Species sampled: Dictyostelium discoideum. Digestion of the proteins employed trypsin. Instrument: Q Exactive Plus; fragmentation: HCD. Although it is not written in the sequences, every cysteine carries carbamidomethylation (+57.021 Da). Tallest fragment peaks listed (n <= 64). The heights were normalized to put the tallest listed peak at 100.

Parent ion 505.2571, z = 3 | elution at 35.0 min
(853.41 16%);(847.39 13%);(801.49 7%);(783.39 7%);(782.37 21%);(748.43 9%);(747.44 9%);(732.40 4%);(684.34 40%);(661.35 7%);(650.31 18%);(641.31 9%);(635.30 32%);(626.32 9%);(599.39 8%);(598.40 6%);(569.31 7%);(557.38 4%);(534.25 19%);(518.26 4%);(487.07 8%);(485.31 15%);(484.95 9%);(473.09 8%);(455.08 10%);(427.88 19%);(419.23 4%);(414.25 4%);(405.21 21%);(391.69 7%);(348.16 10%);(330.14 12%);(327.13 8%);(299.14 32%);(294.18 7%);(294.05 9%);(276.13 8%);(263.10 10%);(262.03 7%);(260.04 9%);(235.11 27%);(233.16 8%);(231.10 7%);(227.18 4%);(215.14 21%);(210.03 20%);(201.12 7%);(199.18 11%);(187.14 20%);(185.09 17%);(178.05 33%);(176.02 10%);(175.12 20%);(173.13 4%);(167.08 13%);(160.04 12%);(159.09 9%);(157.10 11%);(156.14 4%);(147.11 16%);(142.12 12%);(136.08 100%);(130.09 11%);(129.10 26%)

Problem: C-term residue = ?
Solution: Residue: arginine (R).

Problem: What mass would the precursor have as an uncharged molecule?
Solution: By the relation M = (m/z − 1.00728) × 3, M is 1512.749 Da.

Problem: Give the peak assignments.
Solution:
imm. Y 136.08
y1 175.12
a2 187.14
b2 215.14
b3-18 294.18
internal PSY-18 330.14
internal PSY 348.16
y6^2+ 391.69
y3 405.21
internal VAFT 419.23
internal PSYVA 518.26
y4 534.25
y5 635.30
y11-18^2+ 641.31
y11^2+ 650.31
b6 661.35
b7 732.40
y6 782.37
y7 853.41

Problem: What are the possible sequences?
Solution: ITPSYVAFTETER, probability 0.99

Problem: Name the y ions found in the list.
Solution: y1, y3, y4, y5, y6, y7 and y11.